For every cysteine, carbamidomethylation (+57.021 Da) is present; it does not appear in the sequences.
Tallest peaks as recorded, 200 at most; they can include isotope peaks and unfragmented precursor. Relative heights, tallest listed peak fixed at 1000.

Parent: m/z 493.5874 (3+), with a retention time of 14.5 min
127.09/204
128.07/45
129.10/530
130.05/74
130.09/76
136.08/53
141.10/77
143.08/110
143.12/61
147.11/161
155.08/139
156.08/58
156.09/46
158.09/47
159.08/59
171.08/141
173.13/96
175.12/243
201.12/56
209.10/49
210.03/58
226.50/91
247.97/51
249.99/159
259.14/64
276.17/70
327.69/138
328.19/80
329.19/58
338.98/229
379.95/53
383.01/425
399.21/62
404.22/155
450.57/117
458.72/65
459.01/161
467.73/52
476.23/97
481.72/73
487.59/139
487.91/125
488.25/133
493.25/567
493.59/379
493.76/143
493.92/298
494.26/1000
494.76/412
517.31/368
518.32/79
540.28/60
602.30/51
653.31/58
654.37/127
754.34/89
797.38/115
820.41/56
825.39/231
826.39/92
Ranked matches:
1. ENRPEQAHLQTR 0.99
Modifications: none; Chemical formula: C60H99N23O21; Monoisotopic mass: 1477.7386 Da; Error: +1.2 ppm; Share of listed intensity explained: 33%; Observed mass: 1477.740 Da; Residues whose order the peaks leave open: N2-R3, P4-Q6
Ion assignments: 158.09 [y1-NH3], 175.12 [y1], 259.14 [y2-NH3], 276.17 [y2], 327.69 [y5++], 328.19 [y5++ isotope], 404.22 [y3], 450.57 [y11+++], 481.72 [b8++], 487.59 [precursor-H2O+++], 487.91 [precursor-NH3+++], 488.25 [precursor-NH3+++ isotope], 493.59 [precursor+++], 517.31 [y4], 518.32 [y4 isotope], 540.28 [y9++], 602.30 [b10++], 654.37 [y5], 754.34 [b6], 797.38 [a7], 825.39 [b7], 826.39 [b7 isotope]

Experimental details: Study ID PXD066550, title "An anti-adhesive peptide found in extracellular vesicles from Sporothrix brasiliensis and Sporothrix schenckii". Biological source: Sporothrix sp. Proteolysis: trypsin. The peptide ions were fragmented by HCD; the mass spectrometer was Orbitrap Exploris 480.